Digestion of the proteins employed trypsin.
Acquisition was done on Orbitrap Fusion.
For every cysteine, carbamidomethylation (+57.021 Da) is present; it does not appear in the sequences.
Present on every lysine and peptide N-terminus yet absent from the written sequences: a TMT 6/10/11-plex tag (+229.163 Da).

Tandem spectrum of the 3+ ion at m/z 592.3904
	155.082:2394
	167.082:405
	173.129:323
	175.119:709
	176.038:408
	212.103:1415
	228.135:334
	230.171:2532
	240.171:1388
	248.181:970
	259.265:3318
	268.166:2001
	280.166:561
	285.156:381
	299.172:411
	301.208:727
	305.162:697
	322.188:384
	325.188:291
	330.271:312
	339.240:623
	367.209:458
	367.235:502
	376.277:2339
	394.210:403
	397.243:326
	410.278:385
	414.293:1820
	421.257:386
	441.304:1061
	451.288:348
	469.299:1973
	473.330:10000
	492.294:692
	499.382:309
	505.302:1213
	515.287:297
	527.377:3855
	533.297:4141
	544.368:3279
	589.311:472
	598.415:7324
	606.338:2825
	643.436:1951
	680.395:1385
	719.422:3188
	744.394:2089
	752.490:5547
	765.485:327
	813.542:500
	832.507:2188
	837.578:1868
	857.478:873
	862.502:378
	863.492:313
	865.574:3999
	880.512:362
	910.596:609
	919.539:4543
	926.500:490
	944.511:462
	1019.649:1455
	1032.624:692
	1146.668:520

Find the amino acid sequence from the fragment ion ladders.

The precursor is at m/z 592.3904, its charge is 3+, and its neutral mass is 1774.149 Da.

With water plus a proton (19.018) as the starting point, the y ladder from the C-terminus reads:
y1 376.277: +357.259 = K(+229.16)
y2 473.330: +97.053 = P
y3 544.368: +71.038 = A
y4 643.436: +99.068 = V
y6 813.542: +170.106 = tentatively A + V, or G + L/I, order unknown
y7 910.596: +97.054 = P
Remainder from the last y ion to MH+: 864.56 = an unread stretch

b ladder, starting at 1.007 for a proton, read from the N-terminus:
b1 301.208: +300.201 = A with the terminal +229.16
b2 414.293: +113.085 = L/I
b3 527.377: +113.084 = L/I
b4 598.415: +71.038 = A
b6 752.490: +154.075 = tentatively G + P, order unknown
b7 865.574: +113.084 = L/I
b9 1019.649: +154.075 = tentatively G + P, order unknown

Across the two ladders, b 1019.649 to the complement of y 813.542: 57.03 = G
Across the two ladders, b 1019.649 to the complement of y 643.436: 113.08 = L/I

The steps fix ALLA[154.075 Da]LPGLVAPK, where a mass stands for residues that they leave open. I and L are not distinguished.

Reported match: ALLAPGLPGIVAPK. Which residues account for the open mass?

PG accounts for the 154.075 gap (calc. 154.074).
Its calculated mass is 1774.149 Da, and the precursor gives 1774.149.

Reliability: 99%
Assignments: 473.33: y2; 598.42: b4; 752.49: b6; 865.57: b7; 527.38: b3; 544.37: y3; 230.17: whole tag; 155.08: internal-PG; 376.28: y1; 268.17: internal-PGL; 643.44: y4; 837.58: a7; 414.29: b2; 1019.65: b9; 301.21: b1; 910.60: y7; 367.24: internal-PGIV; 813.54: y6; 499.38: a3; 325.19: internal-GLPG